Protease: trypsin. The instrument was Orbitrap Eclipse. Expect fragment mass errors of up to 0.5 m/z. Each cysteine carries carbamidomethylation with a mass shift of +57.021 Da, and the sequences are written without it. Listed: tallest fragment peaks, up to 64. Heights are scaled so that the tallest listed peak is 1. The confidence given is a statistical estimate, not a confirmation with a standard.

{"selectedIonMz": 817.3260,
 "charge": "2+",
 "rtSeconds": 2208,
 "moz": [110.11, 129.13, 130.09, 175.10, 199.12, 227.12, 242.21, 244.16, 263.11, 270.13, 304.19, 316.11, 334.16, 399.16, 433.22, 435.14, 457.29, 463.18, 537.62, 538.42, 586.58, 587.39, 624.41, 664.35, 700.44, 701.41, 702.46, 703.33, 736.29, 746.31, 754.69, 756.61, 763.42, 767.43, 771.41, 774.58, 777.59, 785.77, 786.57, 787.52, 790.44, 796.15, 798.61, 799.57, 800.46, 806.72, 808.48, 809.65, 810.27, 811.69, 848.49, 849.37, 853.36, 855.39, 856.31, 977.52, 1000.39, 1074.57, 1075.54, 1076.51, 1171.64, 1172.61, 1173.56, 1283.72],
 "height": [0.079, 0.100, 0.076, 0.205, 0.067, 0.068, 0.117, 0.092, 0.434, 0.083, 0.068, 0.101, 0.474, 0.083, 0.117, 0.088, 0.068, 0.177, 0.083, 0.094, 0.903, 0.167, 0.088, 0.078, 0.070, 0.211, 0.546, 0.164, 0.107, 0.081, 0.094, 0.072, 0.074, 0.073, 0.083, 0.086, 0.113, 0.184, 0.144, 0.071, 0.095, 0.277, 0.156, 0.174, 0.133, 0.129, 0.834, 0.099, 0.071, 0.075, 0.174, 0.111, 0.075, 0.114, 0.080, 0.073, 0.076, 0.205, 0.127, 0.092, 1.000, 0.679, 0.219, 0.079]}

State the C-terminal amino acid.
That is arginine (R).

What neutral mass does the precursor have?
In daltons, 1632.637, from (m/z − 1.00728) × 2.

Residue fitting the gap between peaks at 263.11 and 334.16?
Peak-to-peak difference 71.05; matches alanine (A), residue mass 71.04.

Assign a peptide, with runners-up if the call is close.
M[Oxidation]DAEPPEWNDEER
Assignment confidence: firm

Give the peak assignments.
1171.64,y9
586.58,y9++
808.48,prec-H2O++
1172.61,y9 isotope
334.16,b3
263.11,b2
175.10,y1
1074.57,y8
463.18,b4
848.49,y6
1075.54,y8 isotope
433.22,y3
849.37,y6 isotope
316.11,b3-H2O
435.14,a4
1283.72,y10-NH3
977.52,y7
304.19,y2

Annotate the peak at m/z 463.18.
The peak at m/z 463.18 is the ion b4, which here means the first 4 residues (MDAE), charge 1+.